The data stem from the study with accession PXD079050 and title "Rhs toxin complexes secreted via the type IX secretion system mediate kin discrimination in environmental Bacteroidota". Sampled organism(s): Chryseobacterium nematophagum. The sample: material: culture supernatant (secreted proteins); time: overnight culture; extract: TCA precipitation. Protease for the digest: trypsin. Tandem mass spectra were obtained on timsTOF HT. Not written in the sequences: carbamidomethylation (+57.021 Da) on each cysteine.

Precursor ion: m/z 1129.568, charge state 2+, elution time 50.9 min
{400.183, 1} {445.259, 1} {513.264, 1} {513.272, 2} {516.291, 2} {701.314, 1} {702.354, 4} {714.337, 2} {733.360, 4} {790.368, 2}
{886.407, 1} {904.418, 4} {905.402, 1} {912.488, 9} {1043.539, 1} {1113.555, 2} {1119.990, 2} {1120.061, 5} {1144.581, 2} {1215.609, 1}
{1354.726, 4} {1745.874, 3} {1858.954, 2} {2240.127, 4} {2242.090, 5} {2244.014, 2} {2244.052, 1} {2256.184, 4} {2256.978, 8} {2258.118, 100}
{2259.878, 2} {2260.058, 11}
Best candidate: GQDVIGYGNPITMPIGEAVNGR
Match probability: 0.99
Bonds covered: 11 of 21
Species: Chryseobacterium nematophagum
Residues whose order the peaks leave open: G1-V4, G6-Y7, P10-I11, P14-I15, G16-E17, V19-R22
Peak annotations: 445.259 y4; 516.291 y5 +A; 702.354 y7 +GE; 912.488 y9 +PI; 1043.539 y10 +M; 1144.581 y11 +T; 1354.726 y13 +PI; 1745.874 y17; 1858.954 y18 +I; 400.183 b4; 513.264 b5 +I; 733.360 b7 +GY; 790.368 b8 +G; 904.418 b9 +N; 1215.609 b12 +PIT; 886.407 b9-18; 2258.118 precursor